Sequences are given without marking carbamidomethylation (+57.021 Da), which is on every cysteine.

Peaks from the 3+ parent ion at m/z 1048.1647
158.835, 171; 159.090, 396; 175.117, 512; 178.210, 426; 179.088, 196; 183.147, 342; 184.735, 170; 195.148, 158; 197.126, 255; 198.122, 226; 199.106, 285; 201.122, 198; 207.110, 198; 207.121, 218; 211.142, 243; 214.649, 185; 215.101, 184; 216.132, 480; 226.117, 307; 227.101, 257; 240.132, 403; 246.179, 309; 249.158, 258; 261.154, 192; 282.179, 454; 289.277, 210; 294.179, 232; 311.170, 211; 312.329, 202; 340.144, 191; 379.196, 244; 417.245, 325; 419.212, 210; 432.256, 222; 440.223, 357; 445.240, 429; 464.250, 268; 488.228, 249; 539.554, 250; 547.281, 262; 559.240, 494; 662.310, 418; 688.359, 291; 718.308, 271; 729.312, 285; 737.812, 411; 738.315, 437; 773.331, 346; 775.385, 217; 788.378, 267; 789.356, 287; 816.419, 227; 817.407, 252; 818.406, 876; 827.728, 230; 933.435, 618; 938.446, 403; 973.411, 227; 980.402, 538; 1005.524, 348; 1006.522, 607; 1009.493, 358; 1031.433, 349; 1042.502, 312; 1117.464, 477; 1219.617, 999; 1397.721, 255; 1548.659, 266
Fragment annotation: 246.179 (y2) | 432.256 (y3) | 547.281 (y4) | 662.310 (y5) | 775.385 (y6) | 938.446 (y7) | 1009.493 (y8) | 1219.617 (y10) | 488.228 (b4) | 980.402 (b8) | 1117.464 (b9) | 559.240 (b9^2+) | 737.812 (b12^2+) | 773.331 (b13^2+) | 379.196 (y6-H2O^2+) | 240.132 (b2-H2O) | 729.312 (b12-NH3^2+) | 282.179 (internal PLA) | 445.240 (internal PLAY) | 159.090 (W immonium) | 738.315 (b12^2+ M+1)
Candidate: KETEYEAEHIEDAYSKPLAYIN(+0.98)DWVK
Certainty: high, 99%
Alternatives: none in contention
Elemental formula: C143H208N32O48 | Theoretical neutral mass: 3141.4819 Da | Precursor error: -3.1 ppm | Matched intensity: 38% | Cleavages seen: 13 of 25 | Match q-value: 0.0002 | Protein match: Beta-lactamase domain protein (Fjoh_4881, A5FA92) | Residues the ladder does not order: K1-E4, Y5-E8, I10-D12, Y14-K16, P17-L18, V25-K26

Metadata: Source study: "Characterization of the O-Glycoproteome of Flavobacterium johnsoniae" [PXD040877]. Taxonomy: Flavobacterium johnsoniae UW101. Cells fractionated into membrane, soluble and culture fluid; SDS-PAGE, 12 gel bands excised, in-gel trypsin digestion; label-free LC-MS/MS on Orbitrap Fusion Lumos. Recorded for this sample: strain: UW101; material: soluble fraction; extract: SDS-PAGE gel bands, trypsin digest. Cleavage enzyme: trypsin. The peptides were measured on Orbitrap Fusion Lumos.